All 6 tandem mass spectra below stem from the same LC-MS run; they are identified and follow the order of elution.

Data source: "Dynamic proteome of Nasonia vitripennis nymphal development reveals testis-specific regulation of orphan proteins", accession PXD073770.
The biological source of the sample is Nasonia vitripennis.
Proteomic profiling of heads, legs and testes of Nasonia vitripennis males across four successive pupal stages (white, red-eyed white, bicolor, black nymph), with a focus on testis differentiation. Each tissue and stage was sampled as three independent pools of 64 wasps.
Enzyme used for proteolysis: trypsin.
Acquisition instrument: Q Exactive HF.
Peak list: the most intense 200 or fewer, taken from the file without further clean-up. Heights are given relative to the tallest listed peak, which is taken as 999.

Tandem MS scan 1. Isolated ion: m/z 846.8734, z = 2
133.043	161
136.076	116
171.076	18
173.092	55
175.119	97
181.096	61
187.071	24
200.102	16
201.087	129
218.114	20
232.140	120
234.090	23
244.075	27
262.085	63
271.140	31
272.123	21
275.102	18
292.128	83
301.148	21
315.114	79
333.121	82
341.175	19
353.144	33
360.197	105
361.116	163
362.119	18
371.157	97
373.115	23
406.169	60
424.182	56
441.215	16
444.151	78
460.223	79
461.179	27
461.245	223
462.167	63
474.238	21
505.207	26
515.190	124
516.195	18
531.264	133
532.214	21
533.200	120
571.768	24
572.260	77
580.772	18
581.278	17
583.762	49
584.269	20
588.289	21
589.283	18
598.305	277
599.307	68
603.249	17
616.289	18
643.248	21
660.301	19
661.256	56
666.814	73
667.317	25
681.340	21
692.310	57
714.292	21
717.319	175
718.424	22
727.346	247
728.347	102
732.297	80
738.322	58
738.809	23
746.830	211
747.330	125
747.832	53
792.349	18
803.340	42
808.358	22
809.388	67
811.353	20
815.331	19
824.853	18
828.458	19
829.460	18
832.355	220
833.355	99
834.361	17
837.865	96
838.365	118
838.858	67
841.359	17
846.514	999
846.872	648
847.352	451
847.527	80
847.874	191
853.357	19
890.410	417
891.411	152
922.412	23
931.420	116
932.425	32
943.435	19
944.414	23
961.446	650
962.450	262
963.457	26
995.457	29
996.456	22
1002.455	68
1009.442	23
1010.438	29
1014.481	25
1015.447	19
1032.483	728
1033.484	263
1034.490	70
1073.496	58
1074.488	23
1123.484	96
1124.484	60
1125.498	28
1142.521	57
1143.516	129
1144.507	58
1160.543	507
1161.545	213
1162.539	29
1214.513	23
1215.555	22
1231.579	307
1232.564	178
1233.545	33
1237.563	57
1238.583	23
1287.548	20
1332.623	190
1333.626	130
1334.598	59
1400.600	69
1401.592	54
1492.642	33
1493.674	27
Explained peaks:
175.119	y1 +R
232.140	y2 +G
360.197	y3 +Q
461.245	y4 +T
598.305	y5 +H
727.346	y6 +E
890.410	y7 +Y
961.446	y8 +A
1032.483	y9 +A
1160.543	y10 +Q
580.772	y10++
1231.579	y11 +A
616.289	y11++
1332.623	y12 +T
666.814	y12++
1492.642	y13 +C[Carbamidomethyl]
746.830	y13++
811.353	y14++ +E
201.087	b2 +AE
361.116	b3 +C[Carbamidomethyl]
462.167	b4 +T
533.200	b5 +A
661.256	b6 +Q
732.297	b7 +A
803.340	b8 +A
943.435	y8-H2O
944.414	y8-NH3
1014.481	y9-H2O
1015.447	y9-NH3
1142.521	y10-H2O
1143.516	y10-NH3
571.768	y10-H2O++
572.260	y10-NH3++
738.322	y13-NH3++
444.151	b4-H2O
515.190	b5-H2O
643.248	b6-H2O
714.292	b7-H2O
173.092	a2
333.121	a3
505.207	a5
837.865	parent-H2O++
838.365	parent-NH3++
846.872	parent++
200.102	int AQ
234.090	int C[Carbamidomethyl]T-CO
244.075	int C[Carbamidomethyl]T-H2O
262.085	int C[Carbamidomethyl]T
271.140	int AQA
301.148	int TAQ
461.179	int C[Carbamidomethyl]TAQ
133.043	imm(C(cam))
136.076	imm(Y)
362.119	b3 M+1
516.195	b5-H2O M+1
581.278	y10++ M+1
599.307	y5 M+1
667.317	y12++ M+1
728.347	y6 M+1
747.330	y13++ M+1
747.832	y13++ M+2
891.411	y7 M+1
962.450	y8 M+1
963.457	y8 M+2
1033.484	y9 M+1
1034.490	y9 M+2
1161.545	y10 M+1
1162.539	y10 M+2
1333.626	y12 M+1
What it could be: {"AEC[Carbamidomethyl]TAQAAYEHTQGR": "near certain, 99%"}
Formula: C68H105N23O26S | Theoretical neutral mass: 1691.7322 Da | Explained intensity: 64% | Backbone bonds with an ion: 14 of 14 | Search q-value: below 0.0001

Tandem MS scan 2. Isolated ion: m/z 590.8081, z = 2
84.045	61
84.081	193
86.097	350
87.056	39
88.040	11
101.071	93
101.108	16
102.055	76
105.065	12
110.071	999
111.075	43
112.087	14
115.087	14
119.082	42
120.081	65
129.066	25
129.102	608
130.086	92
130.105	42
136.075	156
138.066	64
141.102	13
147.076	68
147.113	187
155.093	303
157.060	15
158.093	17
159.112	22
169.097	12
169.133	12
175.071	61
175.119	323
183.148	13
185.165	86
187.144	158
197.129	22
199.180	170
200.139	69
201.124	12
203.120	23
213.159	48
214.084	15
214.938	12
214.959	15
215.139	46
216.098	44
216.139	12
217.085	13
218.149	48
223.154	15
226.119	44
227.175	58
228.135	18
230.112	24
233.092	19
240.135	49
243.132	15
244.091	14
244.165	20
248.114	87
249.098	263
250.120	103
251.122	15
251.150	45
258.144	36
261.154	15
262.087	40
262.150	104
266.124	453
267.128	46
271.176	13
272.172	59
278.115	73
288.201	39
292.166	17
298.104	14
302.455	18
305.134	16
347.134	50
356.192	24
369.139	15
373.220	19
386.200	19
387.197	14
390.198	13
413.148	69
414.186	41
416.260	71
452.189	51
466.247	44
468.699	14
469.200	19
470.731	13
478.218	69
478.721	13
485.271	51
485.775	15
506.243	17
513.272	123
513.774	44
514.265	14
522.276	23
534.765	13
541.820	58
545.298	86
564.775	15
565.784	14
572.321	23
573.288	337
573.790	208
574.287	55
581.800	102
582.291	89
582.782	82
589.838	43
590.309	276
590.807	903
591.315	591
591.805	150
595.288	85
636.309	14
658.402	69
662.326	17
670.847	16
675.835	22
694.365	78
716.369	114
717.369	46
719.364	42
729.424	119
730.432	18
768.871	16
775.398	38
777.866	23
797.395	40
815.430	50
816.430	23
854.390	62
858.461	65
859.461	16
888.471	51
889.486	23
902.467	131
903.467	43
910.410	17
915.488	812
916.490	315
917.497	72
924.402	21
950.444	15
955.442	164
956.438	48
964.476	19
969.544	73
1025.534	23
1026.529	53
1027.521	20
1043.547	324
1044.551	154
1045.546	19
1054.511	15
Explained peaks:
175.119	y1 +R
288.201	y2 +I
416.260	y3 +Q
545.298	y4 +E
729.424	y6 +AL
858.461	y7 +E
915.488	y8 +G
1043.547	y9 +Q
522.276	y9++
266.124	b2 +HQ
452.189	b4 +GE
636.309	b6 +AL
158.093	y1-NH3
271.176	y2-NH3
1025.534	y9-H2O
513.272	y9-H2O++
248.114	b2-H2O
249.098	b2-NH3
305.134	b3-H2O
581.800	parent-H2O++
582.291	parent-NH3++
590.807	parent++
215.139	int LE-CO
243.132	int LE
84.045	imm(E-H2O)
86.097	imm(L/I)
101.071	imm(Q)
102.055	imm(E)
110.071	imm(H)
112.087	imm(R-NH3)
111.075	imm(H) M+1
267.128	b2 M+1
513.774	y9-H2O++ M+1
730.432	y6 M+1
859.461	y7 M+1
916.490	y8 M+1
917.497	y8 M+2
1044.551	y9 M+1
1045.546	y9 M+2
What it could be: {"HQGEALEQIR": "near certain, 99%"}
Formula: C49H81N17O17 | Theoretical neutral mass: 1179.5996 Da | Explained intensity: 46% | Backbone bonds with an ion: 8 of 9 | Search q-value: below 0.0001
Probable co-eluting peptide: LITC[Carbamidomethyl]VEGHPR/2 at m/z 591.31, with b2 227.175, y2 272.172, y4 466.247, y6 694.365, y7 854.390, y8 955.442

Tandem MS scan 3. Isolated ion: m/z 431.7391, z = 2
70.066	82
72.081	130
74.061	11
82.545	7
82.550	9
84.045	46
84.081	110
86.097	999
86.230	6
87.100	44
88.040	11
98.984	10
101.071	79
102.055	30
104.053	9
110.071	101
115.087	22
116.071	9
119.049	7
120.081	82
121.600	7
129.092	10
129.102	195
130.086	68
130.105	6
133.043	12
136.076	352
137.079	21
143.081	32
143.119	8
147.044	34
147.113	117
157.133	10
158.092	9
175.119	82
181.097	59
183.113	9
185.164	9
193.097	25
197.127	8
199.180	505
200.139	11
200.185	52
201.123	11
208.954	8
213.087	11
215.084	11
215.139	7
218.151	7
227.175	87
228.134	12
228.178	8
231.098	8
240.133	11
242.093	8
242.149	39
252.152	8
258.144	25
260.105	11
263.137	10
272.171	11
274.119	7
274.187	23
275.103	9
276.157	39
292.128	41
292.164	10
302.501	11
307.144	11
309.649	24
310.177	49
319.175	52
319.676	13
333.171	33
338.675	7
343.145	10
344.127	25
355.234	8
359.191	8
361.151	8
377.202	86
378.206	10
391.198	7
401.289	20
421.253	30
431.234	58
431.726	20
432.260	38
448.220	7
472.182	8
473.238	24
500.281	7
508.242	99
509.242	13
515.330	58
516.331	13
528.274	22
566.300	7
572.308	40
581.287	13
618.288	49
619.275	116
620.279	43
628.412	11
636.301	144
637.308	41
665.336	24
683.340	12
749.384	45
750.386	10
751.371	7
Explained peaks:
147.113	y1 +K
276.157	y2 +E
377.202	y3 +T
508.242	y4 +M
636.301	y5 +Q
749.384	y6 +L
227.175	b2 +LL
355.234	b3 +Q
129.102	y1-H2O
130.086	y1-NH3
258.144	y2-H2O
359.191	y3-H2O
618.288	y5-H2O
619.275	y5-NH3
309.649	y5-H2O++
199.180	a2
213.087	int TE-H2O
231.098	int TE
242.149	int LQ
260.105	int QM
343.145	int QMT-H2O
361.151	int QMT
74.061	imm(T)
84.045	imm(E-H2O)
84.081	imm(K-NH3)
86.097	imm(L/I)
101.071	imm(Q)
102.055	imm(E)
104.053	imm(M)
87.100	imm(L/I) M+1
130.105	y1-H2O M+1
200.185	a2 M+1
228.178	b2 M+1
378.206	y3 M+1
509.242	y4 M+1
620.279	y5-NH3 M+1
637.308	y5 M+1
750.386	y6 M+1
What it could be: {"LLQMTEK": "near certain, 99%"}
Formula: C37H67N9O12S | Theoretical neutral mass: 861.4630 Da | Explained intensity: 62% | Backbone bonds with an ion: 6 of 6 | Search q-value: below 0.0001

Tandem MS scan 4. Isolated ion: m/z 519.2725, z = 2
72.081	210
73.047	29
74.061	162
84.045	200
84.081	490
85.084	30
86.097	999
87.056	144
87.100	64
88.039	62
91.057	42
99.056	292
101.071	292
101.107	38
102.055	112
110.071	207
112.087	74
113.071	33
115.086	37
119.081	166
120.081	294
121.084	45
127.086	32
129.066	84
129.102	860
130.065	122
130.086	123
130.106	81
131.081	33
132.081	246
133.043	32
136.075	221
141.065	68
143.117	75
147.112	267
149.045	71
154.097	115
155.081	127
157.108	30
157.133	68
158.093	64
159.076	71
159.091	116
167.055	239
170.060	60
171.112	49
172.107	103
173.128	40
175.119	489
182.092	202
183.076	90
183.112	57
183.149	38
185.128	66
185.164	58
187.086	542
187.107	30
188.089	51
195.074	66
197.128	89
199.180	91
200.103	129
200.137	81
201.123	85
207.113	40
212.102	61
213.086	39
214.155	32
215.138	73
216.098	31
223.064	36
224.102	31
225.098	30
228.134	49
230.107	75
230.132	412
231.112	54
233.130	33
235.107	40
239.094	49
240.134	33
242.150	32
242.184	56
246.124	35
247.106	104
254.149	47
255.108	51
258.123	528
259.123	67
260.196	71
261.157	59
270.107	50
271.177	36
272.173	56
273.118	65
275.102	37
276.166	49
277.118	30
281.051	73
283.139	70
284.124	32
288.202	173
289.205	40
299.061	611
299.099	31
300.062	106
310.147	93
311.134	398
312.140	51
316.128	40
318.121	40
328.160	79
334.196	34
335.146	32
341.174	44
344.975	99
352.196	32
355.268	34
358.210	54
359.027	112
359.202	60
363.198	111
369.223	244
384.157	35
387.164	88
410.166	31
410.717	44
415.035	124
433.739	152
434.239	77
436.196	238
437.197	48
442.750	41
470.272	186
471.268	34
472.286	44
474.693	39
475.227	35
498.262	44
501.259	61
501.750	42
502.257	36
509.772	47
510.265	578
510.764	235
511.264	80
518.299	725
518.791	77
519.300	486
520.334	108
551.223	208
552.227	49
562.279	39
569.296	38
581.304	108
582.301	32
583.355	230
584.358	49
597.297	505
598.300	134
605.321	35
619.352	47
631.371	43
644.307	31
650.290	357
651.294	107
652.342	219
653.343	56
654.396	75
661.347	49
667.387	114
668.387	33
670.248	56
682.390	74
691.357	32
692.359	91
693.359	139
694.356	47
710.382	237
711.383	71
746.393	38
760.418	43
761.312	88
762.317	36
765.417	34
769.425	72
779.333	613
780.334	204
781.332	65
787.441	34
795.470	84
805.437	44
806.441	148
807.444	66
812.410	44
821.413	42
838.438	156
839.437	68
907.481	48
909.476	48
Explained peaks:
175.119	y1 +R
276.166	y2 +T
363.198	y3 +S
510.265	y4 +F
597.297	y5 +S
710.382	y6 +I
838.438	y7 +Q
909.476	y8 +A
200.103	b2 +QA
328.160	b3 +Q
157.108	y1-H2O
158.093	y1-NH3
693.359	y6-NH3
821.413	y7-NH3
410.717	y7-H2O++
182.092	b2-H2O
183.076	b2-NH3
310.147	b3-H2O
311.134	b3-NH3
101.071	a1
172.107	a2
74.061	imm(T)
84.045	imm(Q-NH3)
86.097	imm(L/I)
112.087	imm(R-NH3)
120.081	imm(F)
87.100	imm(L/I) M+1
121.084	imm(F) M+1
312.140	b3-NH3 M+1
511.264	y4 M+1
598.300	y5 M+1
694.356	y6-NH3 M+1
711.383	y6 M+1
839.437	y7 M+1
What it could be: {"QAQISFSTR": "near certain, 99%"}
Formula: C44H72N14O15 | Theoretical neutral mass: 1036.5302 Da | Explained intensity: 26% | Backbone bonds with an ion: 8 of 8 | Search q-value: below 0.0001
Probable co-eluting peptide: DGPNALTPPR/2 at m/z 519.27, with b3 270.107, y2 272.173, y3 369.223, y4 470.272, y5 583.355, y6 654.396

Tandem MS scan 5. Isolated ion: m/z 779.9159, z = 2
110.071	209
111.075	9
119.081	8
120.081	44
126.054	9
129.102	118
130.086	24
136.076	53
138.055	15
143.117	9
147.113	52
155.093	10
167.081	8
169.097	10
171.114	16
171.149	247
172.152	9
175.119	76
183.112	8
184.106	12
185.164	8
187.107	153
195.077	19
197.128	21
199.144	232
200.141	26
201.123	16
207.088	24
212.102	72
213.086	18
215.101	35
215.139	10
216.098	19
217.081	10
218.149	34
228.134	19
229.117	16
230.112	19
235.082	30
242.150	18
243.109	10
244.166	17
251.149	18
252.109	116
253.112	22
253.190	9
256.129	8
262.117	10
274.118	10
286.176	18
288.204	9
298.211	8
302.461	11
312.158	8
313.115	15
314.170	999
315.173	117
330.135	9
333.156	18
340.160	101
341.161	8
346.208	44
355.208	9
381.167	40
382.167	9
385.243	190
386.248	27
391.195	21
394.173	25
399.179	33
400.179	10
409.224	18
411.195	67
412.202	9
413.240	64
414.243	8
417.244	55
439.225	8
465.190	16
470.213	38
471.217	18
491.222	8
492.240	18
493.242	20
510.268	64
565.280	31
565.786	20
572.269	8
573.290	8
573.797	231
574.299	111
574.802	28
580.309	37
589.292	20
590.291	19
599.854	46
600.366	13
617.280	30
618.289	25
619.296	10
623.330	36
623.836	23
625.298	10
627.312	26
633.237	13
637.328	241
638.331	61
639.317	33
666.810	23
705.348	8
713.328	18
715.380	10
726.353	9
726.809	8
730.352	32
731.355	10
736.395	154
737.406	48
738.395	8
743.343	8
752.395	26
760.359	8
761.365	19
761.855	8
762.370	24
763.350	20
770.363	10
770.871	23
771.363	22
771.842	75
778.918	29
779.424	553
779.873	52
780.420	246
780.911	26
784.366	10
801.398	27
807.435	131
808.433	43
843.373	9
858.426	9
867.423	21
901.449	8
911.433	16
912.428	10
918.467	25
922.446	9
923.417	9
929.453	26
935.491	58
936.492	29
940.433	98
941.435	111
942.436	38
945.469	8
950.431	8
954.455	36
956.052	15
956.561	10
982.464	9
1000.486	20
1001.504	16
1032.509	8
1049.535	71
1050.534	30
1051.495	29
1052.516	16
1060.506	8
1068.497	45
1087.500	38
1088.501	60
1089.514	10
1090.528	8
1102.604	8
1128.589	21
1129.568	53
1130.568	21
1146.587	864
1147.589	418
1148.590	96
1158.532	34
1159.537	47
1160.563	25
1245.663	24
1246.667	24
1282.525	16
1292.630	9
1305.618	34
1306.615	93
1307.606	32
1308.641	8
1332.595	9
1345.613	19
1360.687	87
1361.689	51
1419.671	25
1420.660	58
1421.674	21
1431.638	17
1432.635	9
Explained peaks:
147.113	y1 +K
218.149	y2 +A
346.208	y4 +GA
417.244	y5 +A
580.309	y6 +Y
637.328	y7 +G
736.395	y8 +V
807.435	y9 +A
935.491	y10 +Q
1049.535	y11 +N
1146.587	y12 +P
573.797	y12++
1245.663	y13 +V
623.330	y13++
1360.687	y14 +D
199.144	b2 +VV
314.170	b3 +D
413.240	b4 +V
752.395	b7 +PNQ
129.102	y1-H2O
130.086	y1-NH3
200.141	y2-H2O
201.123	y2-NH3
918.467	y10-NH3
1032.509	y11-NH3
1129.568	y12-NH3
565.280	y12-NH3++
171.149	a2
286.176	a3
385.243	a4
143.117	int AV-CO
171.114	int AV
184.106	int PN-CO
187.107	int VD-CO
197.128	int VP
212.102	int PN
215.101	int VD
228.134	int AVG
243.109	int NQ
340.160	int PNQ
391.195	int AVGY
411.195	int PNQA
510.268	int PNQAV
136.076	imm(Y)
172.152	a2 M+1
315.173	b3 M+1
341.161	int PNQ M+1
386.248	a4 M+1
412.202	int PNQA M+1
414.243	b4 M+1
565.786	y12-NH3++ M+1
574.299	y12++ M+1
574.802	y12++ M+2
623.836	y13++ M+1
638.331	y7 M+1
808.433	y9 M+1
936.492	y10 M+1
1050.534	y11 M+1
1130.568	y12-NH3 M+1
1147.589	y12 M+1
1148.590	y12 M+2
1246.667	y13 M+1
1361.689	y14 M+1
What it could be: {"VVDVPNQAVGYAGAAK": "near certain, 99%"}
Formula: C69H111N19O22 | Theoretical neutral mass: 1557.8151 Da | Explained intensity: 60% | Backbone bonds with an ion: 13 of 15 | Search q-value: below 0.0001
Probable co-eluting peptide: HNFAFPSEYTTSR/2 at m/z 778.86, with y1 175.119, b2 252.109, b3 399.179, b4 470.213, b5 617.280, y5 627.312, y8 940.433, y9 1087.500, y10 1158.532

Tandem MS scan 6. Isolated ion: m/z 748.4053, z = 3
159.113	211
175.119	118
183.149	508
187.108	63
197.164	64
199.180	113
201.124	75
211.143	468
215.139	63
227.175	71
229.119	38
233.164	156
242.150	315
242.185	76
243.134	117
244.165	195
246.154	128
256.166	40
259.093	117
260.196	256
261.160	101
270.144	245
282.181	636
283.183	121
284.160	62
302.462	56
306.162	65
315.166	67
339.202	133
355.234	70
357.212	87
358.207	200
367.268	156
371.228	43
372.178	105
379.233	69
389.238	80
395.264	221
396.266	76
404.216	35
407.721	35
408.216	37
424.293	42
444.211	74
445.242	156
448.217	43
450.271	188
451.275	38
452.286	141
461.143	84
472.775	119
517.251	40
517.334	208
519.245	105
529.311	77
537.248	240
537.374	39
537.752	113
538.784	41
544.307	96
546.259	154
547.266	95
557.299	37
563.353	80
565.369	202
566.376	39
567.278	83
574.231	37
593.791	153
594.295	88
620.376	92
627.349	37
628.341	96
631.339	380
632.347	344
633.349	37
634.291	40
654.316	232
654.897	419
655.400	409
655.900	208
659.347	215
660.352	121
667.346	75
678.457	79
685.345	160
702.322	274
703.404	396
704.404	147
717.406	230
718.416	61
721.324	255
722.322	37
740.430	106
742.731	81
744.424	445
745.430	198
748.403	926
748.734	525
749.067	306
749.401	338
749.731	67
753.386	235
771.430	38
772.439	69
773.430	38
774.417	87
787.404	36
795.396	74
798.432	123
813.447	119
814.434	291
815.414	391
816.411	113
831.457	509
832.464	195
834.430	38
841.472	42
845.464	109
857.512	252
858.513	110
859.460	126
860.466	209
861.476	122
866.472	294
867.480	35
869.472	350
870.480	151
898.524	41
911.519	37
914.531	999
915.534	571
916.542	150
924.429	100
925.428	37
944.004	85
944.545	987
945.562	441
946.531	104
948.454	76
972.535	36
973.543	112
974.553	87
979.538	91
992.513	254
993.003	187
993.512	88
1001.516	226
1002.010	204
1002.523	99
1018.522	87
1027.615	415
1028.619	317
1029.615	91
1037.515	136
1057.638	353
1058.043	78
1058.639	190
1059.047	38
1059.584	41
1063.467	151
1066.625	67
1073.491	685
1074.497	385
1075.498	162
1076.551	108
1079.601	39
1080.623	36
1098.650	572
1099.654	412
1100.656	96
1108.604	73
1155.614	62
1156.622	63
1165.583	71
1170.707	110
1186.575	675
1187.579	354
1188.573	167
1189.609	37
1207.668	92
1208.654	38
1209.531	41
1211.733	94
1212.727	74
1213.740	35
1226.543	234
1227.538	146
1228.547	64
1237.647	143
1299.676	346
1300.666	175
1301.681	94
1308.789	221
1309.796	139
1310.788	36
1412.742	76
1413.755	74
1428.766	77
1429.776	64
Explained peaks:
260.196	y2 +LK
389.238	y3 +E
517.334	y4 +K
703.404	y6 +AD
831.457	y7 +Q
944.545	y8 +L
472.775	y8++
1057.638	y9 +I
529.311	y9++
1170.707	y10 +L
771.430	y13++ +IEE
944.004	y16++ +C[Carbamidomethyl]GQ
1001.516	y17++ +D
1058.043	y18++ +I
242.185	b2 +KI
357.212	b3 +D
517.251	b4 +C[Carbamidomethyl]
702.322	b6 +GQ
815.414	b7 +I
1073.491	b9 +EE
537.248	b9++
1186.575	b10 +L
593.791	b10++
1299.676	b11 +I
1412.742	b12 +L
992.513	b17++
371.228	y3-H2O
813.447	y7-H2O
814.434	y7-NH3
407.721	y7-NH3++
339.202	b3-H2O
742.731	parent-NH3+++
748.403	parent+++
315.166	int ADK
355.234	int ILQ
372.178	int IEE
444.211	int ADKE
461.143	int DC[Carbamidomethyl]GQ
537.752	b9++ M+1
594.295	b10++ M+1
704.404	y6 M+1
748.734	parent+++ M+1
749.067	parent+++ M+2
749.401	parent+++ M+3
816.411	b7 M+1
832.464	y7 M+1
1002.010	y17++ M+1
1058.639	y9 M+1
1074.497	b9 M+1
1075.498	b9 M+2
1187.579	b10 M+1
1188.573	b10 M+2
1413.755	b12 M+1
What it could be: {"KIDC[Carbamidomethyl]GQIEELILQADKELK": "near certain, 99%"}
Formula: C97H167N25O33S | Theoretical neutral mass: 2242.1879 Da | Explained intensity: 36% | Backbone bonds with an ion: 14 of 18 | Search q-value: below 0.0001
Probable co-eluting peptide: SVPLALGLISVSNPK/2 at m/z 747.95, with b2 187.108, y2 244.165, b3 284.160, y3 358.207, y4 445.242, y5 544.307, y6 631.339, y7 744.424, y8 857.512, y9 914.531, y10 1027.615, y11 1098.650, y12 1211.733, y13 1308.789